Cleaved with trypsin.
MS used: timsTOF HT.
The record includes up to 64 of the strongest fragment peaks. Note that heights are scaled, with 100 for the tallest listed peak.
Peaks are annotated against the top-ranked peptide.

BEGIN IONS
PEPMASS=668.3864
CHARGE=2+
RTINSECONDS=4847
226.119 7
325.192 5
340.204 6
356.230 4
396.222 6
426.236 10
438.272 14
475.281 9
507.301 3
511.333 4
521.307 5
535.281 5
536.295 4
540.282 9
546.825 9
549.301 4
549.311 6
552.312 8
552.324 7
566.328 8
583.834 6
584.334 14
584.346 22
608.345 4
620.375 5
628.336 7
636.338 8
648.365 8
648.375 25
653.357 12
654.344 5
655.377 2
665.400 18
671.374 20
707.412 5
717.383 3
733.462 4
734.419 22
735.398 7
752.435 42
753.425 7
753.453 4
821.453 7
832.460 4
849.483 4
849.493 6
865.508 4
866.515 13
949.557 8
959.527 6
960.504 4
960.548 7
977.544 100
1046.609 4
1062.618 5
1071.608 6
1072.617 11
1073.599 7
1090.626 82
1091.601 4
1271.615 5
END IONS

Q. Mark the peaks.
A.
int(PQ): 226.119
b4: 325.192
int(LSPQ): 426.236
b5: 438.272
b6-NH3: 535.281
b6: 552.312
y5: 584.346
b7-NH3: 648.375
y6-H2O: 653.357
y6-NH3: 654.344
b7: 665.400
y6: 671.374
b8-H2O: 734.419
b8-NH3: 735.398
b8: 752.435
b9-NH3: 832.460
b9: 849.483
b10-H2O: 959.527
b10-NH3: 960.504
b10: 977.544
b11-H2O: 1072.617
b11-NH3: 1073.599
b11: 1090.626

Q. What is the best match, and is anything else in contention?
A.
* VGPALNLSPQLIN (confidence 0.99)

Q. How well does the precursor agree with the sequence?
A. The deviation from the calculated m/z of 668.3852 is +1.8 ppm.